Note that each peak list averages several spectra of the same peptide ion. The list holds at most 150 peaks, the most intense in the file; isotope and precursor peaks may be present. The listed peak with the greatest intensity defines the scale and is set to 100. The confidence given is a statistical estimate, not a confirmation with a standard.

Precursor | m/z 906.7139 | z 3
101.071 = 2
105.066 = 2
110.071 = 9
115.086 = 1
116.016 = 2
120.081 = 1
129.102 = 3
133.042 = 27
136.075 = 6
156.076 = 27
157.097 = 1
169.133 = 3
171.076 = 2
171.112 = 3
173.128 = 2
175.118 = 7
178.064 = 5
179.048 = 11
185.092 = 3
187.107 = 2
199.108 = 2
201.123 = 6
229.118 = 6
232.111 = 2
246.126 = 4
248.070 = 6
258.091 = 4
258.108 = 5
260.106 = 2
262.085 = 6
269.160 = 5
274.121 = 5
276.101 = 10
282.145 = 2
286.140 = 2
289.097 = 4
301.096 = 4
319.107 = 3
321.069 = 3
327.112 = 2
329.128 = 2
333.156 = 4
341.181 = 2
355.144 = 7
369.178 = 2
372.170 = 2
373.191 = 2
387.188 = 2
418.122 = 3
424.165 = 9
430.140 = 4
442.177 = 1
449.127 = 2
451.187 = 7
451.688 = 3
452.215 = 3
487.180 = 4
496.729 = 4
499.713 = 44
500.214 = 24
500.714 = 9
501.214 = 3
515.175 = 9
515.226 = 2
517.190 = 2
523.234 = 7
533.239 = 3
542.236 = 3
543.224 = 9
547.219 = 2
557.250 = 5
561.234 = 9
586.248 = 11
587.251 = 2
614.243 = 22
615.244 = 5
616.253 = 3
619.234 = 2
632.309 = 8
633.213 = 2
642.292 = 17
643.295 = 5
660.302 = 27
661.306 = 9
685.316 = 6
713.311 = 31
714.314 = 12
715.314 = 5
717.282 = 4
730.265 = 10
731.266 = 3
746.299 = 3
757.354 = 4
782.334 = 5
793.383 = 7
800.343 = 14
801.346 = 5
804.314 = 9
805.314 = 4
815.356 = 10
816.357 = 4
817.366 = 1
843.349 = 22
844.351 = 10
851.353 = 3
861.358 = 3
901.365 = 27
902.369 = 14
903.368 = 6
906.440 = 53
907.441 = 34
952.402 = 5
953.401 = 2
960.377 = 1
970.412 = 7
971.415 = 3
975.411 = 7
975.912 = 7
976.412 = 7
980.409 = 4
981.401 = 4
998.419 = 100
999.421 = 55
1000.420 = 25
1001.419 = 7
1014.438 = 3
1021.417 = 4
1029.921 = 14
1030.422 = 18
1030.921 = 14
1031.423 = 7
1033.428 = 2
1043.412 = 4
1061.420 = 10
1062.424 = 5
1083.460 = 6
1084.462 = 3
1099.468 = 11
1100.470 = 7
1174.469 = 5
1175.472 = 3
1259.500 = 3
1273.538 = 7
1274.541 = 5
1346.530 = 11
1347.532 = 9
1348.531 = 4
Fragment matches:
ion	m/z
Q immonium	101.071
H immonium	110.071
C(cam) immonium	133.042
y1	156.076
internal PS-CO	157.097
internal TP-CO	171.112
internal PS	185.092
internal VS	187.107
internal TP	199.108
a2	201.123
b2	229.118
internal C(cam)V-CO	232.111
internal C(cam)L-CO	246.126
internal SC(cam)	248.070
internal PC(cam)	258.091
internal C(cam)V	260.106
internal TC(cam)	262.085
y2	269.160
internal C(cam)L	274.121
internal PPS	282.145
b3	286.140
internal C(cam)Q	289.097
internal GTC(cam)-H2O	301.096
internal GTC(cam)	319.107
internal C(cam)C(cam)	321.069
internal PPC(cam)	355.144
b4-H2O	369.178
b4	387.188
internal PC(cam)C(cam)	418.122
y7-H2O^2+	442.177
internal C(cam)C(cam)Q	449.127
y7^2+	451.187
y7^2+ M+1	451.688
y8^2+	499.713
y8^2+ M+1	500.214
y8^2+ M+2	500.714
y8^2+ M+3	501.214
internal PPC(cam)C(cam)	515.175
internal PC(cam)C(cam)V	517.190
b5	547.219
y4	557.250
internal PPC(cam)C(cam)V	614.243
internal PPC(cam)C(cam)V M+1	615.244
internal PC(cam)C(cam)VV	616.253
a6	632.309
internal PSC(cam)C(cam)Q	633.213
b6-H2O	642.292
b6-H2O M+1	643.295
b6	660.302
b6 M+1	661.306
internal PPC(cam)C(cam)VV	713.311
internal PPC(cam)C(cam)VV M+1	714.314
internal PPC(cam)C(cam)VV M+2	715.314
y5	717.282
internal PPSC(cam)C(cam)Q	730.265
internal PPSC(cam)C(cam)Q M+1	731.266
internal PSC(cam)C(cam)QL	746.299
b7	757.354
y6	804.314
y6 M+1	805.314
y7	901.365
y7 M+1	902.369
y7 M+2	903.368
y8-H2O	980.409
y16^2+	981.401
y8	998.419
y8 M+1	999.421
y8 M+2	1000.420
y8 M+3	1001.419
b9	1014.438
y17^2+	1029.921
y17^2+ M+1	1030.422
y17^2+ M+2	1030.921
y17^2+ M+3	1031.423
y9	1099.468
y9 M+1	1100.470
b10	1174.469
b10 M+1	1175.472
y10	1259.500
b11	1273.538
b11 M+1	1274.541
y11	1346.530
y11 M+1	1347.532
y11 M+2	1348.531
ID: VEGTC(cam)LPPC(cam)C(cam)VVSC(cam)TPPSC(cam)C(cam)QLH, confident, 99%
Monoisotopic mass: 2717.1198 Da | Bond coverage: 19 of 22 | Protein: Keratin-associated protein 1-1 (KRTAP1-1, Q07627) | Position in protein: 125-147

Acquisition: Sample source (organism): Homo sapiens. The experiment used HCD for fragmentation.